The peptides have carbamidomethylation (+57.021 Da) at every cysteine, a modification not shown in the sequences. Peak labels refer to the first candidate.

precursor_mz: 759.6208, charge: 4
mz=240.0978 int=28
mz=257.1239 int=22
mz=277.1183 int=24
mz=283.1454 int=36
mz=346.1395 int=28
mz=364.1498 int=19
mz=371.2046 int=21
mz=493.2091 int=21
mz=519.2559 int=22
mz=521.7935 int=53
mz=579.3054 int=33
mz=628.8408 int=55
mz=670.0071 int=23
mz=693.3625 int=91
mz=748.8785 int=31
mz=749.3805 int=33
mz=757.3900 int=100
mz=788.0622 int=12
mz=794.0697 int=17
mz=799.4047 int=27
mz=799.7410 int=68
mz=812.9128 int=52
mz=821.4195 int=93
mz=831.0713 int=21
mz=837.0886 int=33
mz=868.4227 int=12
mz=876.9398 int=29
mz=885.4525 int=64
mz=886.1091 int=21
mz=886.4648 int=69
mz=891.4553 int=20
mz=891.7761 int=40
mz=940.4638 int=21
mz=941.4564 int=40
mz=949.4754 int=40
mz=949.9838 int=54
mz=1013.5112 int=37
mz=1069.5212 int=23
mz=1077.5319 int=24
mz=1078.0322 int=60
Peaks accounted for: 521.7935 = y9++, 579.3054 = y10++ +D, 628.8408 = y11++ +V, 693.3625 = y12++ +E, 757.3900 = y13++ +Q, 821.4195 = y14++ +Q, 885.4525 = y15++ +Q, 949.4754 = y16++ +Q, 1013.5112 = y17++ +Q, 1077.5319 = y18++ +Q, 799.4047 = y19+++ +K(+114.04), 364.1498 = b3 +EAY, 748.8785 = y13-NH3++, 812.9128 = y14-NH3++, 876.9398 = y15-NH3++, 940.4638 = y16-H2O++, 346.1395 = b3-H2O, 493.2091 = b4-H2O, 257.1239 = internal QQ, 277.1183 = internal FE, 371.2046 = internal K(+114.04)Q, 519.2559 = internal FEK(+114.04), 749.3805 = y13-NH3++ isotope, 799.7410 = y19+++ isotope, 949.9838 = y16++ isotope, 1078.0322 = y18++ isotope
Top hit: EAYFEK(+114.04)QQQQQQEVDRPGPLSYPR
Confidence in the match: 99%
Runners-up: none in contention
Modified residues: a diglycine remnant of ubiquitin on K6; Formula: C132H199N39O44; Monoisotopic mass: 3034.4533 Da; Error: +0.3 ppm; Cleavages seen: 12 of 23; Protein match: Ataxin-3 (Atxn3, Q9CVD2); Protein positions: 286-309; Taxon: Mus musculus; Observed mass: 3034.454 Da; Stretches of unproven order: E1-Y3, F4-E5, R16-R24

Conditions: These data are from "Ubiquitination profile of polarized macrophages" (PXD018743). Material from Mus musculus was analysed. The sample: material: macrophages; treatment: vehicle (PBS); extract: K-ε-GG ubiquitin remnant peptide enrichment. The proteins had been digested by trypsin. The instrument was Q Exactive, and the fragmentation method was HCD.